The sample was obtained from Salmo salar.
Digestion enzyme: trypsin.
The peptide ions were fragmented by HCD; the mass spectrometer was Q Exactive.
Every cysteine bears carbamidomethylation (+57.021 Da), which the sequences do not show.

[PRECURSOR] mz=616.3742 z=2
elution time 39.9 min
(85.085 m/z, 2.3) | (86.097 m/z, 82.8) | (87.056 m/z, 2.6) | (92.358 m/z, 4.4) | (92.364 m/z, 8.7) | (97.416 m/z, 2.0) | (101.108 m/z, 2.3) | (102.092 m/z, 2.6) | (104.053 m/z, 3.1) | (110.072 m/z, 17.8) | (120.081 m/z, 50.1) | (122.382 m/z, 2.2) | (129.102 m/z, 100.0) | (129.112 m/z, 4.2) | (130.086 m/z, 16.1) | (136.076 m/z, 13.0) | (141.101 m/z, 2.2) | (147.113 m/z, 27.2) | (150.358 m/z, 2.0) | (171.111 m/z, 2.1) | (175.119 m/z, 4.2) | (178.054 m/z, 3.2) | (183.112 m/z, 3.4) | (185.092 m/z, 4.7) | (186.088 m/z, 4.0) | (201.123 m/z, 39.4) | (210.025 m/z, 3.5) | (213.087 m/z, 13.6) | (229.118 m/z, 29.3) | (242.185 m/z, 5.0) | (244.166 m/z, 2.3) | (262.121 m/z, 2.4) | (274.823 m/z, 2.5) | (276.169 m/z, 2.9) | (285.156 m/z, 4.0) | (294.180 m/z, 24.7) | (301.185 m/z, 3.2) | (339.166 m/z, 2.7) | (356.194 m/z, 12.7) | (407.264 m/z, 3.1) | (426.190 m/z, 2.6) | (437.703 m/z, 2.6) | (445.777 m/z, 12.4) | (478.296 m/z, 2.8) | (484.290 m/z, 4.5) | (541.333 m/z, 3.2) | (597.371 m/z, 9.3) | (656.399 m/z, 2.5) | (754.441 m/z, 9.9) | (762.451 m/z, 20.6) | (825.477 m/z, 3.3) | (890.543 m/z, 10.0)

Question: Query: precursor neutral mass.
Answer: Neutral mass = 2 × (m/z − 1.00728) = 1230.734 Da.

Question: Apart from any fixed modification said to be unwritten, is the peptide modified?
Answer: No modifications to list.

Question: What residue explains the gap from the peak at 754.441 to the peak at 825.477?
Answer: Here the gap is 71.036, a match for alanine (A) with its residue mass of 71.037.

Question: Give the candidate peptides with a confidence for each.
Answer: DLLKANVAIFK
Confidence in the match: almost certain, 99%

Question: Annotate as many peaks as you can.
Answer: y1 +K 147.11, y2 +F 294.18, y3 +I 407.26, y4 +A 478.30, y7 +ANV 762.45, y8 +K 890.54, y8 2+ 445.78, b2 +DL 229.12, b5 +LKA 541.33, b7 +NV 754.44, b8 +A 825.48, y1-H2O 129.10, y1-NH3 130.09, y2-H2O 276.17, a2 201.12, internal VA 171.11, internal AN 186.09, internal LK 242.19, internal ANV 285.16, internal ANVA 356.19, immonium L/I 86.10, immonium N 87.06, immonium K 101.11, immonium F 120.08